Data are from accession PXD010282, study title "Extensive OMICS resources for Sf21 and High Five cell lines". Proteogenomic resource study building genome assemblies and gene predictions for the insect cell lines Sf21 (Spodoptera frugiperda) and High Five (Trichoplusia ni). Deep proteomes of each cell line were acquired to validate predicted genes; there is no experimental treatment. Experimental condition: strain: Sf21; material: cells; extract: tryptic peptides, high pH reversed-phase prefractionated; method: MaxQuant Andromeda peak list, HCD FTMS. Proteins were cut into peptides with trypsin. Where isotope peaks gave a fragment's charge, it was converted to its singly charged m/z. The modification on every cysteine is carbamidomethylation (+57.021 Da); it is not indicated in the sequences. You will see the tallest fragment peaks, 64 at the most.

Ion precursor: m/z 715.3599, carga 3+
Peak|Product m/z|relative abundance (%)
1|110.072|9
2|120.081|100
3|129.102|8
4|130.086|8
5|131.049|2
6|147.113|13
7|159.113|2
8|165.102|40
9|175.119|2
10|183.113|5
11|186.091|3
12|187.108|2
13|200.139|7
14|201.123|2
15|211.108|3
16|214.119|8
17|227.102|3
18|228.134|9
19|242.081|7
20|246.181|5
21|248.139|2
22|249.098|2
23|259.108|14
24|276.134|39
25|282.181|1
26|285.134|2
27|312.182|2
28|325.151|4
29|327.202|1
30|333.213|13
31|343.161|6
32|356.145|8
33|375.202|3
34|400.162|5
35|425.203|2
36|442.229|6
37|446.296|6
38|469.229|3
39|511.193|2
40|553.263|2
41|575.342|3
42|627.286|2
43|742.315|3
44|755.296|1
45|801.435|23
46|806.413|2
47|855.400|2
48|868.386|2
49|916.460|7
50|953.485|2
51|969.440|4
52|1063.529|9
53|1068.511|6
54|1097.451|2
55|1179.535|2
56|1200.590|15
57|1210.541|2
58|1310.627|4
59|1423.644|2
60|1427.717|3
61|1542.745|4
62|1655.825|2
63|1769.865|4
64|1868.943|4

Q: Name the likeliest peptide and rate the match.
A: FQVNLDVQHFDPEEISVK
Reliability: secure
Competing matches: none found

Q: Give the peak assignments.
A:
110.072: imm H
120.081: imm F
129.102: y1-18
130.086: y1-17
147.113: y1
159.113: internal SV-28
183.113: internal IS-18
187.108: internal SV
200.139: internal QV-28
201.123: internal IS
214.119: internal VN
227.102: internal PE
228.134: internal QV
246.181: y2
248.139: a2
259.108: b2-17
276.134: b2
285.134: internal HF
327.202: internal VNL
333.213: y3
343.161: internal NLD
356.145: internal PEE
375.202: b3
400.162: internal HFD
442.229: internal VNLD
446.296: y4
469.229: internal PEEI
575.342: y5
801.435: y7
916.460: y8
1063.529: y9
1200.590: y10
1310.627: y11-18
1427.717: y12
1542.745: y13
1655.825: y14
1769.865: y15
1868.943: y16

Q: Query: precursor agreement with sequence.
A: Error -0.3 ppm vs. calculated m/z 715.3601.

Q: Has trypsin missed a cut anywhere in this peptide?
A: Missed cleavages: none.